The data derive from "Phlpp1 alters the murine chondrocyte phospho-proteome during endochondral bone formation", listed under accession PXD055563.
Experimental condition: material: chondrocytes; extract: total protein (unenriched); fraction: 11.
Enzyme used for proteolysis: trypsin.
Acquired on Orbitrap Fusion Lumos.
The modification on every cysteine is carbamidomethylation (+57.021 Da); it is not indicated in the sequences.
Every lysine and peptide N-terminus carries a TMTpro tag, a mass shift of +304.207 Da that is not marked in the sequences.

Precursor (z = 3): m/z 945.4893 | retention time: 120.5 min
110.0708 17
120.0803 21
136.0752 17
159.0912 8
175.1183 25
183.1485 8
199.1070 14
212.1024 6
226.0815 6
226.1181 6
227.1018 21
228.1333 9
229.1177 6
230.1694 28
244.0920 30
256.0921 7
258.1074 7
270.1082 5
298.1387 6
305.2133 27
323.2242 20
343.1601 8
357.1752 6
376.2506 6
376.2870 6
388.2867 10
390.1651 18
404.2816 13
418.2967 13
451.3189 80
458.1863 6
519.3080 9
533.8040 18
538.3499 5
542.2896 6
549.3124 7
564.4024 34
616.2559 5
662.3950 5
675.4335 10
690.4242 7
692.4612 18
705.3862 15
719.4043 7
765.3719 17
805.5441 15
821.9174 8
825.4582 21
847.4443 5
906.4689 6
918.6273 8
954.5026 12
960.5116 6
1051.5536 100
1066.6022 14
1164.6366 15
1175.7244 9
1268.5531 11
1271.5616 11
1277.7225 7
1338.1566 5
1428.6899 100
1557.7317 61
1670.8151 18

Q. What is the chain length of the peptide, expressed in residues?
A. The peptide is 20 residues long.

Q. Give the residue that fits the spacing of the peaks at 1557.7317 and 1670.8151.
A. With a residue mass of 113.0841, leucine or isoleucine (L/I) matches the gap of 113.0834.

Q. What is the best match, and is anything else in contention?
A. RVFIMDSCDELIPEYLNFIR
Conf.: confident
Alternatives: none close

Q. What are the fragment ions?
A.
Imm-F 120.0803
Imm-Y 136.0752
y1 175.1183
PE-CO internal 199.1070
PE internal 227.1018
LN internal 228.1333
whole tag 305.2133
PEY internal 390.1651
b6++ 533.8040
y4 549.3124
y5 662.3950
b3-NH3 690.4242
y6 825.4582
y7 954.5026
y8 1051.5536
b6 1066.6022
y9 1164.6366
y10 1277.7225
b9 1428.6899
b10 1557.7317
b11 1670.8151

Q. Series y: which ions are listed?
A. y1, y4, y5, y6, y7, y8, y9 and y10.